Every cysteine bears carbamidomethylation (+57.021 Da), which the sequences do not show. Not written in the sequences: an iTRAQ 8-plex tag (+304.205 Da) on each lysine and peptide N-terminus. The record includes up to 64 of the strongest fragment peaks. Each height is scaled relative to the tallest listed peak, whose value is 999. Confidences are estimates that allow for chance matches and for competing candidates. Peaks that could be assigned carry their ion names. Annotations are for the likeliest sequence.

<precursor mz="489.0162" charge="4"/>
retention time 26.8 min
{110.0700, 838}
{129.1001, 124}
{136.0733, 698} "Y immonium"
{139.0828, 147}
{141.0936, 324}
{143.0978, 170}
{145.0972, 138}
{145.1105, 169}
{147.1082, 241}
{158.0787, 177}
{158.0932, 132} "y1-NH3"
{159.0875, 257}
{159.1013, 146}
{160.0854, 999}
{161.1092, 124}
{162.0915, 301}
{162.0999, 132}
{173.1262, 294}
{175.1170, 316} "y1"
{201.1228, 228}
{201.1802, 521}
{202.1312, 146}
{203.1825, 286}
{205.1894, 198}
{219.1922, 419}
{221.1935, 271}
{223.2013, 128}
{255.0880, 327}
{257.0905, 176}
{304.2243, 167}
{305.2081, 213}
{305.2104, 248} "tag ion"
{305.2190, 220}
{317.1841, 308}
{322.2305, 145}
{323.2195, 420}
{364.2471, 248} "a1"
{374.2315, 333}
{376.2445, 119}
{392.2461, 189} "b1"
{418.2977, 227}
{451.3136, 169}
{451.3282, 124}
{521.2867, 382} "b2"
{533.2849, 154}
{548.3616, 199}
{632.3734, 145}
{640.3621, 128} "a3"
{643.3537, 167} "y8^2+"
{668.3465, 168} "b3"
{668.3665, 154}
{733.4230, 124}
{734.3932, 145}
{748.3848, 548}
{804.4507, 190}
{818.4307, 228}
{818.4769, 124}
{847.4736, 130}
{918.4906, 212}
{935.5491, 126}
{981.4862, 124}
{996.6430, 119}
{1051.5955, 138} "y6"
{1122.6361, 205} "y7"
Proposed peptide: SEFYADEISKR [0.99]
Elemental formula: C73[13C]14H137N21[15N]2O27; Calculated mass: 1952.0465 Da; Error: -5.5 ppm; Matched intensity: 20%; Backbone bonds with an ion: 6 of 10; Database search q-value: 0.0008; Precursor neutral mass: 1952.036 Da; Residues whose order the peaks leave open: D6-K10

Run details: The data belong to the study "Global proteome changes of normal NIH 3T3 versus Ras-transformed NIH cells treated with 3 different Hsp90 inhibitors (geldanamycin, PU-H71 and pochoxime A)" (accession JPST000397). The biological source of the sample is Mus musculus. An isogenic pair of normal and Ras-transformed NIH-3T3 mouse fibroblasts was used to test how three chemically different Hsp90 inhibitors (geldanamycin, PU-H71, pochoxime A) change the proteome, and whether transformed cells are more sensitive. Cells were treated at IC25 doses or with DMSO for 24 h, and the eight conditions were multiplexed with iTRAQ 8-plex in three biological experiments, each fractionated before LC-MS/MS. The peptides come from proteins digested with trypsin. Which instrument? TripleTOF 5600.